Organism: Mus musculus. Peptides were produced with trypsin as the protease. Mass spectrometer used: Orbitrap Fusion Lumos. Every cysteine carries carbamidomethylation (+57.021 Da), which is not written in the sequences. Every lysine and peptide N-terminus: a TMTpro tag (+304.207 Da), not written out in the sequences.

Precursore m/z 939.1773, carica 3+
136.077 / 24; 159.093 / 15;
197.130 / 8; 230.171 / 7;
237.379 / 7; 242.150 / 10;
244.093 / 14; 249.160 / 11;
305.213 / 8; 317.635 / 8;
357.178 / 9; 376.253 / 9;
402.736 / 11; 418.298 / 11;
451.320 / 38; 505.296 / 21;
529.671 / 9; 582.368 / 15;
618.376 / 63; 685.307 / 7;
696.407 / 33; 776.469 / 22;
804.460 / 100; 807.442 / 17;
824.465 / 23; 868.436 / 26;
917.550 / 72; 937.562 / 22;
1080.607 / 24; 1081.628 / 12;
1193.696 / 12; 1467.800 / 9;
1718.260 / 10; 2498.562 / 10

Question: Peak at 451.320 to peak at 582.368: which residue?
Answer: Peak-to-peak difference 131.048; matches methionine (M), residue mass 131.040.

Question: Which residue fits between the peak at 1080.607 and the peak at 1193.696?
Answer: The match is leucine or isoleucine (L/I): gap 113.089, residue mass 113.084.

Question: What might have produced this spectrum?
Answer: AELWIYLQDADQQLQNMK (near certain, 99%)

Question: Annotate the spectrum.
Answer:
136.077: immonium Y
159.093: immonium W
242.150: internal LQ
244.093: internal QD
305.213: whole tag
357.178: internal LQD
376.253: b1
451.320: y1
505.296: b2
582.368: y2
618.376: b3
696.407: y3
776.469: a4
804.460: b4
807.442: y4-NH3
824.465: y4
917.550: b5
937.562: y5
1080.607: b6
1193.696: b7